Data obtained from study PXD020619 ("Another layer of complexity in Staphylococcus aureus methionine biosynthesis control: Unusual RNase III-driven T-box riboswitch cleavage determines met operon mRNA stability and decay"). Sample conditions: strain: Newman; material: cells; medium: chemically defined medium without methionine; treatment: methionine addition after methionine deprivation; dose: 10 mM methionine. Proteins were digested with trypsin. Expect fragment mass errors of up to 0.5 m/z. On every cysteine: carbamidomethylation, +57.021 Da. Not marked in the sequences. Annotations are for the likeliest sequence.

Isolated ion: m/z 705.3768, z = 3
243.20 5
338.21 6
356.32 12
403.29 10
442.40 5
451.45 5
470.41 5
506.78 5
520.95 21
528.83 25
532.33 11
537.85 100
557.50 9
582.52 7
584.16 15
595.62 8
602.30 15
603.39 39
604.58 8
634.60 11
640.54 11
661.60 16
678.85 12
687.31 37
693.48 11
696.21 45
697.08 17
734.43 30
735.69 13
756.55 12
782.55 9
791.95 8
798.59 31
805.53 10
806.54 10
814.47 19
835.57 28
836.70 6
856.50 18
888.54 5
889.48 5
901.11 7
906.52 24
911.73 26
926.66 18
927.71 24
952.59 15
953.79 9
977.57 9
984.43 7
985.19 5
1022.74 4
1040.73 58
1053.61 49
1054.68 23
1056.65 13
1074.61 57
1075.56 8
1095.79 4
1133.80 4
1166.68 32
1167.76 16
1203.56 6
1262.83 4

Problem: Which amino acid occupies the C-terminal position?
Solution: Lysine (K)

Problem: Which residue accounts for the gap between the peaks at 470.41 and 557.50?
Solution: They sit 87.09 apart, and that matches serine (S) (residue mass 87.03).

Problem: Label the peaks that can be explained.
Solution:
403.29: y4
532.33: y5
603.39: y6
734.43: y7
835.57: y8
906.52: y9
977.57: y10
1074.61: y11
537.85: y11^2
1203.56: y12
602.30: y12^2
470.41: b4
557.50: b5
798.59: b8
1040.73: b10
520.95: b10^2
640.54: b13^2
756.55: b15^2
791.95: b16^2
856.50: b17^2
888.54: y9-H2O
1056.65: y11-H2O
528.83: y11-H2O^2
1022.74: b10-H2O
1262.83: b13-NH3
442.40: a4
911.73: b9 or b19-H2O^2
604.58: y6 iso1
836.70: y8 iso1
1075.56: y11 iso1

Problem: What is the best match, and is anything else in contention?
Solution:
1. ILKDSGLAIEPAATMAEGAQK (very strong)

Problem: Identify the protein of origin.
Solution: Succinate--CoA ligase [ADP-forming] subunit beta (sucC, A6QGE5), residues 360 to 380.

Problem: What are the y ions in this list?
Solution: y4, y5, y6, y7, y8, y9, y10, y11 and y12.